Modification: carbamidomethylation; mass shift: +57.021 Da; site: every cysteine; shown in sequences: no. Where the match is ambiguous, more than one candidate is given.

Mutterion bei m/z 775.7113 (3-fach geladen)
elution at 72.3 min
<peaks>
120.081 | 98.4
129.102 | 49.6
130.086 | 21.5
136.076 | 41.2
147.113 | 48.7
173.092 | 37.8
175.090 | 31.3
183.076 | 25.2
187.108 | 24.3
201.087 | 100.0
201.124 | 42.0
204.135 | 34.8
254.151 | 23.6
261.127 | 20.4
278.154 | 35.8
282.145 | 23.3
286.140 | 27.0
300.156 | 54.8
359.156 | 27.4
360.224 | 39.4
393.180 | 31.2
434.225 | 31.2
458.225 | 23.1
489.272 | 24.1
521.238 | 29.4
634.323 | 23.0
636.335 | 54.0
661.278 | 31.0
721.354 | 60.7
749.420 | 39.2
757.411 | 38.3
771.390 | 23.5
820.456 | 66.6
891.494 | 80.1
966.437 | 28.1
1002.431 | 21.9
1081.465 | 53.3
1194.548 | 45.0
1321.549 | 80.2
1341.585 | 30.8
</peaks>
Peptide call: MAQEAREEGFGDIAALFEGVGK
Conf.: 90%
Not ruled out: nothing close
Chemical formula: C101H157N27O34S | Error: +0.6 ppm | Explained intensity: 48% | Bonds covered: 10 of 21 | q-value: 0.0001 | Protein: Rubrerythrin family protein (GQ588_04790, A0A857DHP0) | Position in protein: 92-113 | Species: Dehalobacter restrictus | Observed mass: 2324.112 Da | Residues the ladder does not order: M1-G9, F10-D12, G19-V20
Peak labels: 120.081 is imm(F); 129.102 is y1-H2O; 130.086 is y1-NH3; 147.113 is y1; 175.090 is a2; 187.108 is y2-NH3; 204.135 is y2; 286.140 is int(GDI); 360.224 is y4; 489.272 is y5; 636.335 is y6; 661.278 is b12 2+; 749.420 is y7; 820.456 is y8; 891.494 is y9; 1002.431 is b9; 1321.549 is b12
Probable co-eluting peptide: EAVLSGVDVIM[Oxidation]LDNMSLQDMK, 3+, precursor 775.38. Ions: 201.087 is b2; 278.154 is y2; 300.156 is b3; 393.180 is y3; 521.238 is y4; 634.323 is y5; 721.354 is y6; 771.390 is b8; 966.437 is y8; 1081.465 is y9; 1194.548 is y10; 1341.585 is y11

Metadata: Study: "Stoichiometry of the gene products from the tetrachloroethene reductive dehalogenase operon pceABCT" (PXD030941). Organism: Dehalobacter restrictus. The protease here was trypsin. The peptide ions were fragmented by HCD; the mass spectrometer was Orbitrap Exploris 480.